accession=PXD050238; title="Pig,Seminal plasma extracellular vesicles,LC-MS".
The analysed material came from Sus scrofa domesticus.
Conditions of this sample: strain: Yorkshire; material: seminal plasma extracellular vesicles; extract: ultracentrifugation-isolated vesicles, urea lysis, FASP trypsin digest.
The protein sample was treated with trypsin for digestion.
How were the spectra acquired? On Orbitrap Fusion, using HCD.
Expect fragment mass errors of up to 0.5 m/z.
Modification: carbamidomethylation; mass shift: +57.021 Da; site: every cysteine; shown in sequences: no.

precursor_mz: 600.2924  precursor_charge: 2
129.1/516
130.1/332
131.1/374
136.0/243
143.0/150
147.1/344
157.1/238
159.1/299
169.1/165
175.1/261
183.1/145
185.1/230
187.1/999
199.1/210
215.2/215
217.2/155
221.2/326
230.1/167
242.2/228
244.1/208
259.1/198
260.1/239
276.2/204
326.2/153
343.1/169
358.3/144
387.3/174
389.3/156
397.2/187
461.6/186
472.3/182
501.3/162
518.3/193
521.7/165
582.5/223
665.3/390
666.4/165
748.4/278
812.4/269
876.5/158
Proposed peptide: SATQM(ox)FELTR
Assignment confidence: high
Calculated mass: 1198.5652 Da | Backbone bonds with an ion: 8 of 9 | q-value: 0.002 | Protein match: Disheveled-associated activator of morphogenesis 1 (DAAM1, A0A8D0PX90)
Fragment assignments: 131.1 is a2 | 157.1 is y1-H2O | 159.1 is b2 | 175.1 is y1 | 242.2 is b3-H2O | 260.1 is b3 | 276.2 is y2 | 389.3 is y3 | 518.3 is y4 | 665.3 is y5 | 666.4 is y5 M+1 | 812.4 is y6